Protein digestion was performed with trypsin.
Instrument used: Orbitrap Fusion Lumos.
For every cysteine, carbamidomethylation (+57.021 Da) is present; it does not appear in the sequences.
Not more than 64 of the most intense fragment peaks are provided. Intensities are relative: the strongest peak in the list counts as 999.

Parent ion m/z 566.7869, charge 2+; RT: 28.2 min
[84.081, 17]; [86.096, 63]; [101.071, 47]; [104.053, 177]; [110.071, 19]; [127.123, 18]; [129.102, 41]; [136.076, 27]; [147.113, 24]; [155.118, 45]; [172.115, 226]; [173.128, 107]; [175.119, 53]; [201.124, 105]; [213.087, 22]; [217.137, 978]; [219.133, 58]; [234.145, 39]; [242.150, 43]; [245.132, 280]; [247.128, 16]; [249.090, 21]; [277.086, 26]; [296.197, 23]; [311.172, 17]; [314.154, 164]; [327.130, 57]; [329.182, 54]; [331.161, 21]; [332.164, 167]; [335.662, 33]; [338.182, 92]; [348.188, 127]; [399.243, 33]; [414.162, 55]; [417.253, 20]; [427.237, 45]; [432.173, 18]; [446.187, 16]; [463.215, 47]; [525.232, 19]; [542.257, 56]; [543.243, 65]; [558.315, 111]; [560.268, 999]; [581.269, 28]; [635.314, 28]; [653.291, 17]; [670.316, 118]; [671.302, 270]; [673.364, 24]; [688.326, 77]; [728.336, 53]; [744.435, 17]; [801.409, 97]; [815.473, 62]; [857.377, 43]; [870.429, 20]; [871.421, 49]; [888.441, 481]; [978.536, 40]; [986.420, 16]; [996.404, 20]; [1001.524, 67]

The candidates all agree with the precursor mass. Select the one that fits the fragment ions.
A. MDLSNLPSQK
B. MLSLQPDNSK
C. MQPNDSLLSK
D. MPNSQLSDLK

Pick B, MLSLQPDNSK.

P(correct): 99%
What each peak is: y5 (560.268), a2 (217.137), y8 (888.441), b2 (245.132), y6-NH3 (671.302), Imm-M (104.053), b3 (332.164), b3-H2O (314.154), y3 (348.188), y6-H2O (670.316), LS-CO internal (173.128), LS internal (201.124), y7 (801.409), y6 (688.326), y9 (1001.524), y5-NH3 (543.243), Imm-L/I (86.096), PDN internal (327.130), y5-H2O (542.257), PDNS internal (414.162), SLQ internal (329.182), y8-NH3 (871.421), y4 (463.215), Imm-Q (101.071), b4-H2O (427.237), LQ internal (242.150), y1-H2O (129.102), y2 (234.145), y6-H2O++ (335.662), y1 (147.113), PD internal (213.087), y3-NH3 (331.161), y8-H2O (870.429), SLQ-H2O internal (311.172), Imm-K-NH3 (84.081), y4-NH3 (446.187)
Another precursor seems to contribute: M[+15.9949]EEFQDYR/2 at m/z 567.23, with y1 (175.119), b2 (277.086), y2 (338.182), y4 (581.269), y5 (728.336), y6 (857.377), y7 (986.420)